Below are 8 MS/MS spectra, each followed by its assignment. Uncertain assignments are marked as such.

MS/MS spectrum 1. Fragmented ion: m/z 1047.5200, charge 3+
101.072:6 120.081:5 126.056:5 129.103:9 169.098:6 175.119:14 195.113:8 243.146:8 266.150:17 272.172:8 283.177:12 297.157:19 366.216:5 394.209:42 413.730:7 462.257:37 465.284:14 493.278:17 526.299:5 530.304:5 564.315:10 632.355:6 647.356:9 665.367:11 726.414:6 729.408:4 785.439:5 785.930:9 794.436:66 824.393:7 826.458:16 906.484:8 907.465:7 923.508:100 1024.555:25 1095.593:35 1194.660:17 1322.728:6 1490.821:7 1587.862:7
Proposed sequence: KNS[Phospho]TLSITSNANNQPPAQVATPPAQQQVR
Reliability: tentative, 55%
Also possible: KNST[Phospho]LSITSNANNQPPAQVATPPAQQQVR [doubtful, 20%]; KNSTLS[Phospho]ITSNANNQPPAQVATPPAQQQVR [doubtful, 15%]
These differ only in where the modification sits.
Organism: Neurospora crassa
Assigned peaks (best match):
101.072 6 Imm-Q
120.081 5 ?
126.056 5 ?
129.103 9 ?
169.098 6 int PA
175.119 14 y1
195.113 8 int PP
243.146 8 b2
266.150 17 int PPA
272.172 8 ?
283.177 12 ?
297.157 19 int PAQ
366.216 5 ?
394.209 42 int QPPA
413.730 7 y7++
462.257 37 y8++
465.284 14 ?
493.278 17 int PPAQV
526.299 5 b5-H3PO4
530.304 5 y4
564.315 10 int PPAQVA
632.355 6 ?
647.356 9 ?
665.367 11 ?
726.414 6 b7-H3PO4
729.408 4 y6
785.439 5 ?
785.930 9 ?
794.436 66 y15++
824.393 7 b7
826.458 16 y7
906.484 8 y8-NH3
907.465 7 ?
923.508 100 y8
1024.555 25 y9
1095.593 35 y10
1194.660 17 y11
1322.728 6 y12
1490.821 7 y14
1587.862 7 y15

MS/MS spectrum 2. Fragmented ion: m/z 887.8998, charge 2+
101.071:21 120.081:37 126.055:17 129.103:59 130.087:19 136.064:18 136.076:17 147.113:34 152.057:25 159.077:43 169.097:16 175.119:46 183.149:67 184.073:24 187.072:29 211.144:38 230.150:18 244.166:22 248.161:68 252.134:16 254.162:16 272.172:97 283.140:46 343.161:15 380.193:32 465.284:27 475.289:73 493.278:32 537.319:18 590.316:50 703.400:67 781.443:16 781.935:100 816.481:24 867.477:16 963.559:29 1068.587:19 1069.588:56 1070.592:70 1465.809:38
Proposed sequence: DANNS[Phospho]TEFILDGGITK
Reliability: leaning, 70%
Also possible: DANNST[Phospho]EFILDGGITK [doubtful, 25%]
These differ only in where the modification sits.
Organism: Neurospora crassa
Assigned peaks (best match):
101.071 21 ?
120.081 37 Imm-F
126.055 17 ?
129.103 59 y1-H2O
130.087 19 y1-NH3
136.064 18 ?
136.076 17 ?
147.113 34 y1
152.057 25 ?
159.077 43 a2
169.097 16 ?
175.119 46 ?
183.149 67 ?
184.073 24 ?
187.072 29 b2
211.144 38 ?
230.150 18 y2-H2O
244.166 22 ?
248.161 68 y2
252.134 16 ?
254.162 16 ?
272.172 97 ?
283.140 46 ?
343.161 15 int LDGG
380.193 32 ?
465.284 27 ?
475.289 73 y5
493.278 32 ?
537.319 18 ?
590.316 50 y6
703.400 67 y7
781.443 16 ?
781.935 100 ?
816.481 24 y8
867.477 16 ?
963.559 29 y9
1068.587 19 ?
1069.588 56 ?
1070.592 70 ?
1465.809 38 ?

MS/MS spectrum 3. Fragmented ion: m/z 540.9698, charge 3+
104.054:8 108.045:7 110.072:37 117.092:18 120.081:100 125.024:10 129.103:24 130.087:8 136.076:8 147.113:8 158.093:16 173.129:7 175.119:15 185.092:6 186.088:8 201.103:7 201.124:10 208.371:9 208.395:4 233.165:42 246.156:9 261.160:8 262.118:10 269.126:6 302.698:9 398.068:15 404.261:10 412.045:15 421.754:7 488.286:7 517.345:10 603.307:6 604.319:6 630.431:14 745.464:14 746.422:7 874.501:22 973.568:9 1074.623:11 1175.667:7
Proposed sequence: LFNATTVEDLITRK
Reliability: confident, 99%
Also possible: none
Formula: C72H121N19O23
Matched intensity: 61%
Cleavages seen: 10 of 13
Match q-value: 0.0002
Organism: Neurospora crassa
Assigned peaks:
104.054 8 ?
108.045 7 ?
110.072 37 ?
117.092 18 ?
120.081 100 Imm-F
125.024 10 ?
129.103 24 y1-H2O
130.087 8 y1-NH3
136.076 8 ?
147.113 8 y1
158.093 16 int NA-CO
173.129 7 int TV-CO
175.119 15 ?
185.092 6 ?
186.088 8 int NA
201.103 7 ?
201.124 10 int TV
208.371 9 ?
208.395 4 ?
233.165 42 a2
246.156 9 ?
261.160 8 b2
262.118 10 int FN
269.126 6 ?
302.698 9 ?
398.068 15 ?
404.261 10 y3
412.045 15 ?
421.754 7 ?
488.286 7 ?
517.345 10 y4
603.307 6 ?
604.319 6 ?
630.431 14 y5
745.464 14 y6
746.422 7 ?
874.501 22 y7
973.568 9 y8
1074.623 11 y9
1175.667 7 y10

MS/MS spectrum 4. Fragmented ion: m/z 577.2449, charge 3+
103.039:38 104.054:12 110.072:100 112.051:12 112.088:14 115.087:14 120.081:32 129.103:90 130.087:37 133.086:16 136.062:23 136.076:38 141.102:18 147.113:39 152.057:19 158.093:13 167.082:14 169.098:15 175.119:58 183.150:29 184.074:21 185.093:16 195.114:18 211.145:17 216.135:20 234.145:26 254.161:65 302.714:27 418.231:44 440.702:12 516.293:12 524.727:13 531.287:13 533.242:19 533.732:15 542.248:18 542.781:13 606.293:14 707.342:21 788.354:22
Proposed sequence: RPS[Phospho]MYGNHTGMPSSK
Reliability: confident, 98%
Also possible: none
Formula: C68H109N22O25PS2
Matched intensity: 56%
Cleavages seen: 6 of 14
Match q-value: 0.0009
Organism: Neurospora crassa
Assigned peaks:
103.039 38 ?
104.054 12 Imm-M
110.072 100 Imm-H
112.051 12 ?
112.088 14 Imm-R-NH3
115.087 14 ?
120.081 32 ?
129.103 90 y1-H2O
130.087 37 y1-NH3
133.086 16 ?
136.062 23 ?
136.076 38 Imm-Y
141.102 18 ?
147.113 39 y1
152.057 19 ?
158.093 13 ?
167.082 14 int PS-H2O
169.098 15 ?
175.119 58 ?
183.150 29 ?
184.074 21 ?
185.093 16 int PS
195.114 18 ?
211.145 17 ?
216.135 20 y2-H2O
234.145 26 y2
254.161 65 b2
302.714 27 ?
418.231 44 y4
440.702 12 ?
516.293 12 ?
524.727 13 ?
531.287 13 ?
533.242 19 ?
533.732 15 ?
542.248 18 b10-H3PO4++
542.781 13 ?
606.293 14 y6
707.342 21 y7
788.354 22 b7-H3PO4

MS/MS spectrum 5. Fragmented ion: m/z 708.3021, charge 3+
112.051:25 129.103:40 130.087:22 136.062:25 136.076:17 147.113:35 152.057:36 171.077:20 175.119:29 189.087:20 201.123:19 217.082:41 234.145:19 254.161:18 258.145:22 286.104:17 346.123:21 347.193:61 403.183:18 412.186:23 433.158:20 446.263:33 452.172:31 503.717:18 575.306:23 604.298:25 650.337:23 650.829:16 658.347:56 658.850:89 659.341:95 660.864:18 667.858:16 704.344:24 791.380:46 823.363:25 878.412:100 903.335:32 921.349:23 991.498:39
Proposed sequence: TDS[Phospho]PRNS[Phospho]TILSSEEVAEK
Reliability: leaning, 70%
Also possible: TDS[Phospho]PRNST[Phospho]ILSSEEVAEK [doubtful, 25%]
These differ only in where the modification sits.
Organism: Neurospora crassa
Assigned peaks (best match):
112.051 25 ?
129.103 40 y1-H2O
130.087 22 y1-NH3
136.062 25 ?
136.076 17 ?
147.113 35 y1
152.057 36 ?
171.077 20 ?
175.119 29 ?
189.087 20 a2
201.123 19 ?
217.082 41 b2
234.145 19 ?
254.161 18 ?
258.145 22 y2-H2O
286.104 17 b3-H3PO4
346.123 21 int SEE
347.193 61 y3
403.183 18 ?
412.186 23 ?
433.158 20 int SSEE
446.263 33 y4
452.172 31 ?
503.717 18 ?
575.306 23 y5
604.298 25 ?
650.337 23 ?
650.829 16 ?
658.347 56 ?
658.850 89 ?
659.341 95 ?
660.864 18 ?
667.858 16 ?
704.344 24 y6
791.380 46 y7
823.363 25 ?
878.412 100 y8
903.335 32 ?
921.349 23 b8-H3PO4
991.498 39 y9

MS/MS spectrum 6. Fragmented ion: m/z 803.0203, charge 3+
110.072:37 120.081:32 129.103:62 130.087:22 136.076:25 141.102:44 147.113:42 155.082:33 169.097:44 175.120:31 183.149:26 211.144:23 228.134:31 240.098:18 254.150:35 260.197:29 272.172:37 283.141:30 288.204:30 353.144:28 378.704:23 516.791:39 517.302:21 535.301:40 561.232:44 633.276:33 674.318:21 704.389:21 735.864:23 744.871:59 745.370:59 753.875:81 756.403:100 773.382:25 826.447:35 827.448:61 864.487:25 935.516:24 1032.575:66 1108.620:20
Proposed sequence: [Acetyl]-ASTS[Phospho]PAT[Phospho]TNGDVAPANYDLVLK
Reliability: doubtful, 15%
Also possible: [Acetyl]-ASTS[Phospho]PATT[Phospho]NGDVAPANYDLVLK [doubtful, 15%]; [Acetyl]-AST[Phospho]S[Phospho]PATTNGDVAPANYDLVLK [doubtful, 10%]; [Acetyl]-AS[Phospho]TS[Phospho]PATTNGDVAPANYDLVLK [doubtful, 10%]
These differ only in where the modification sits.
Assigned peaks (best match):
110.072 37 ?
120.081 32 ?
129.103 62 y1-H2O
130.087 22 y1-NH3
136.076 25 Imm-Y
141.102 44 ?
147.113 42 y1
155.082 33 ?
169.097 44 ?
175.120 31 ?
183.149 26 ?
211.144 23 ?
228.134 31 ?
240.098 18 ?
254.150 35 ?
260.197 29 y2
272.172 37 ?
283.141 30 ?
288.204 30 ?
353.144 28 ?
378.704 23 ?
516.791 39 y9++
517.302 21 ?
535.301 40 ?
561.232 44 ?
633.276 33 ?
674.318 21 ?
704.389 21 ?
735.864 23 ?
744.871 59 ?
745.370 59 ?
753.875 81 ?
756.403 100 ?
773.382 25 ?
826.447 35 ?
827.448 61 ?
864.487 25 y7
935.516 24 y8
1032.575 66 y9
1108.620 20 ?

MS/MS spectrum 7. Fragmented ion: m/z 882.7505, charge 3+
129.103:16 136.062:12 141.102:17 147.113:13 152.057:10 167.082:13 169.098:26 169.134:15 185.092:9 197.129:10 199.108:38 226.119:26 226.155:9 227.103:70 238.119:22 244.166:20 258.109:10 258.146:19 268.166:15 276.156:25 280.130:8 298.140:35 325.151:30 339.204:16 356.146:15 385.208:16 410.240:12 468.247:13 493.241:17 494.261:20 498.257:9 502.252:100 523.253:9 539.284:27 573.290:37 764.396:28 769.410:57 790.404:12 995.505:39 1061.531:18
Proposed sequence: APLQEPQPEAPSAS[Phospho]PAPEPVAPEEK
Reliability: leaning, 80%
Also possible: APLQEPQPEAPS[Phospho]ASPAPEPVAPEEK [doubtful, 10%]
These differ only in where the modification sits.
Organism: Neurospora crassa
Assigned peaks (best match):
129.103 16 y1-H2O
136.062 12 ?
141.102 17 a2
147.113 13 y1
152.057 10 ?
167.082 13 int PS-H2O
169.098 26 b2
169.134 15 int PV-CO
185.092 9 int PS
197.129 10 int PV
199.108 38 int EP-CO
226.119 26 int PQ
226.155 9 ?
227.103 70 int EP
238.119 22 ?
244.166 20 ?
258.109 10 int QE
258.146 19 y2-H2O
268.166 15 int PVA
276.156 25 y2
280.130 8 int PEA-H2O
298.140 35 int PEA
325.151 30 ?
339.204 16 int PLQ
356.146 15 int PEE
385.208 16 y7++
410.240 12 b4
468.247 13 int PLQE
493.241 17 ?
494.261 20 int PEPVA
498.257 9 y9++
502.252 100 y4
523.253 9 int PQPEA
539.284 27 b5
573.290 37 y5
764.396 28 b7
769.410 57 y7
790.404 12 ?
995.505 39 y9
1061.531 18 b10

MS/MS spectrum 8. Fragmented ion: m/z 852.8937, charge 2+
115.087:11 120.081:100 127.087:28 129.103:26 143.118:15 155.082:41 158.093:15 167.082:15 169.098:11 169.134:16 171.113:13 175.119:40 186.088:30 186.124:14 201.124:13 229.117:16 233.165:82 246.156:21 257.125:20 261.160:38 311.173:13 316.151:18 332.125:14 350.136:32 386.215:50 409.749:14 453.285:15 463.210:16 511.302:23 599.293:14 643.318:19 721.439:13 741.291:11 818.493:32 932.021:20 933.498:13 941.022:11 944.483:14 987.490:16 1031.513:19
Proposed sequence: IFSDLSSTISTS[Phospho]PNR
Reliability: leaning, 70%
Also possible: IFSDLSSTIS[Phospho]TSPNR [doubtful, 20%]; IFSDLSSTIST[Phospho]SPNR [doubtful, 5%]
These differ only in where the modification sits.
Organism: Neurospora crassa
Assigned peaks (best match):
115.087 11 ?
120.081 100 Imm-F
127.087 28 ?
129.103 26 ?
143.118 15 ?
155.082 41 ?
158.093 15 y1-NH3
167.082 15 ?
169.098 11 ?
169.134 16 ?
171.113 13 ?
175.119 40 y1
186.088 30 ?
186.124 14 ?
201.124 13 int LS
229.117 16 int DL
233.165 82 a2
246.156 21 ?
257.125 20 ?
261.160 38 b2
311.173 13 ?
316.151 18 int SDL
332.125 14 int FSD-H2O
350.136 32 int FSD
386.215 50 y3
409.749 14 ?
453.285 15 ?
463.210 16 ?
511.302 23 ?
599.293 14 ?
643.318 19 y6-H3PO4
721.439 13 ?
741.291 11 y6
818.493 32 ?
932.021 20 ?
933.498 13 ?
941.022 11 ?
944.483 14 y9-H3PO4
987.490 16 ?
1031.513 19 y10-H3PO4

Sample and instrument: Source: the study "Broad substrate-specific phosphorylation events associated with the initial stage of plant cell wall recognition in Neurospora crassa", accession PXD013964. The sample derives from Neurospora crassa. Digestion of the proteins employed trypsin. Mass spectrometer: Q Exactive.